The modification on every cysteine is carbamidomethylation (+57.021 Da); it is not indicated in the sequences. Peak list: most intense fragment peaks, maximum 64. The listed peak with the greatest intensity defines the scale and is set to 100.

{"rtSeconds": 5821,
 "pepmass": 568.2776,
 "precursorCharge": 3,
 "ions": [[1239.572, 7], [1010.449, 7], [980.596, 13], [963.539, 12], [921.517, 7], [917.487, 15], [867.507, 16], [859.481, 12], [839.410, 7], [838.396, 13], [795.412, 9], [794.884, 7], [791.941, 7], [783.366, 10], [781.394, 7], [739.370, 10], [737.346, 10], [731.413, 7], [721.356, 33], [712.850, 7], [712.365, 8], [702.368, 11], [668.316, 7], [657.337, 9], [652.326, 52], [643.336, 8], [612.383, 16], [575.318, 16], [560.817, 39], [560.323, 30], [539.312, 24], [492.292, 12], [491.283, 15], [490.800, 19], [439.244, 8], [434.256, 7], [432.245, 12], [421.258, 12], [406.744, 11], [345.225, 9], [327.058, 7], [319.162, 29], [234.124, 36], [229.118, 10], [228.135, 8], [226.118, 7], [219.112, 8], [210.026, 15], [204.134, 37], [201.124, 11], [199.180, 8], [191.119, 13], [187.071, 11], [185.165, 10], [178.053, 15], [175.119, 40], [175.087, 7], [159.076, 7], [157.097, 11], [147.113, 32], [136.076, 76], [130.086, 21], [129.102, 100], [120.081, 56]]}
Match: NFVRGQYGEGYIDGK (99%)
Elemental formula: C76H111N21O24
Calculated mass: 1701.8111 Da
Bond coverage: 9 of 14
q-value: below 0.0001
Observed mass: 1701.811 Da
Residues whose order the peaks leave open: V3-Q6, G8-E9, G10-Y11
Assignments: 120.08: imm. F | 129.10: y1-H2O | 130.09: y1-NH3 | 136.08: imm. Y | 147.11: y1 | 204.13: y2 | 234.12: a2 | 319.16: y3 | 432.25: y4 | 652.33: y6 | 702.37: b6 | 712.85: y13-NH3²⁺ | 721.36: y13²⁺ | 794.88: y14²⁺ | 838.40: y8

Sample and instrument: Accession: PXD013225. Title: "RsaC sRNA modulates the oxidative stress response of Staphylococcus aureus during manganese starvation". Organism(s): Staphylococcus aureus. Recorded for this sample: material: cytoplasmic proteins; method: label-free nanoLC-MS/MS. Proteolysis: trypsin.